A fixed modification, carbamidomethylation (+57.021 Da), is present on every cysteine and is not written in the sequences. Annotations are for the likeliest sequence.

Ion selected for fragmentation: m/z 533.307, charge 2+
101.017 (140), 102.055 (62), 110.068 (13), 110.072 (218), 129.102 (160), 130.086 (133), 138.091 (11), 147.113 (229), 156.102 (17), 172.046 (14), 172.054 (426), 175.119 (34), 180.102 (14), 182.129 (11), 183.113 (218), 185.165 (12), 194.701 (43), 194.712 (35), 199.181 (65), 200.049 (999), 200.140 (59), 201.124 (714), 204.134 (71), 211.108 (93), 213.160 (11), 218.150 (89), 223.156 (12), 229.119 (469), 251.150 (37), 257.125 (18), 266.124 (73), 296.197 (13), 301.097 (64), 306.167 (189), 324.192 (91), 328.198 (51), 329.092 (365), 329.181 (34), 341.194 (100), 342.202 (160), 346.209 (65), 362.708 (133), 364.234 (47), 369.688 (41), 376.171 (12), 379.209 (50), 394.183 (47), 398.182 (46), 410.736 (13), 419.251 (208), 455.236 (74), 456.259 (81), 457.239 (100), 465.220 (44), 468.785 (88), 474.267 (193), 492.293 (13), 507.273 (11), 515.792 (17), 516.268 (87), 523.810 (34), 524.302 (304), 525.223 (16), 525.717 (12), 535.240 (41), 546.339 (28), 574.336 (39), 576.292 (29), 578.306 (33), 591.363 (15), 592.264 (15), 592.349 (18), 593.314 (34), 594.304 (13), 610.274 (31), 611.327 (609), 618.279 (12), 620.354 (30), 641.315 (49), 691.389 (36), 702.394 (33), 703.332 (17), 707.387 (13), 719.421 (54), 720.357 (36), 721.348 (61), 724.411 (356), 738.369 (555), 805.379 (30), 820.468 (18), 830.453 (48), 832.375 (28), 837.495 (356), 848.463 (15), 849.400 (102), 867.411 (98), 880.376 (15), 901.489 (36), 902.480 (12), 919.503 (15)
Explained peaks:
| m/z | ion |
|---|---|
| 102.06 | a1 |
| 110.07 | immonium H |
| 129.10 | y1-H2O |
| 130.09 | y1-NH3 |
| 147.11 | y1 |
| 185.17 | VL-CO internal |
| 200.14 | y2-H2O |
| 201.12 | a2 |
| 211.11 | b2-H2O |
| 213.16 | VL internal |
| 218.15 | y2 |
| 223.16 | LH-CO internal |
| 229.12 | b2 |
| 251.15 | LH internal |
| 257.13 | QQ internal |
| 266.12 | HQ internal |
| 306.17 | y5++ |
| 324.19 | b3-H2O |
| 328.20 | y3-H2O |
| 329.18 | y3-NH3 |
| 342.20 | b3 |
| 346.21 | y3 |
| 362.71 | y6++ |
| 364.23 | LLH internal |
| 379.21 | LHQ internal |
| 394.18 | HQQ internal |
| 410.74 | y7-NH3++ |
| 419.25 | y7++ |
| 456.26 | y4-H2O |
| 457.24 | y4-NH3 |
| 465.22 | HQQA internal |
| 468.79 | y8++ |
| 474.27 | y4 |
| 492.29 | LLHQ internal |
| 524.30 | parent-H2O++ |
| 574.34 | b5-H2O |
| 592.35 | b5 |
| 594.30 | y5-NH3 |
| 611.33 | y5 |
| 702.39 | b6-H2O |
| 707.39 | y6-NH3 |
| 724.41 | y6 |
| 820.47 | y7-NH3 |
| 830.45 | b7-H2O |
| 837.50 | y7 |
| 848.46 | b7 |
| 901.49 | b8-H2O |
| 902.48 | b8-NH3 |
| 919.50 | b8 |
Likeliest peptide: Q[+0.9840]VLLHQQAK (99%)
Modifications: deamidation on Q1
Calculated mass: 1064.5978 Da
From protein: Lactotransferrin (LTF, P02788)
Protein positions: 630-638
Measured neutral mass: 1064.599 Da
Order not shown by the fragments: none

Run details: The sample was taken from Homo sapiens. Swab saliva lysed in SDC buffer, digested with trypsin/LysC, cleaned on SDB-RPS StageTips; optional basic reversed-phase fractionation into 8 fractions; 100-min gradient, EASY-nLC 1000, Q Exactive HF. Conditions of this sample: material: saliva; clinical group: healthy; fraction: 6. The enzyme used for digestion was trypsin. For these spectra the fragmentation method was HCD.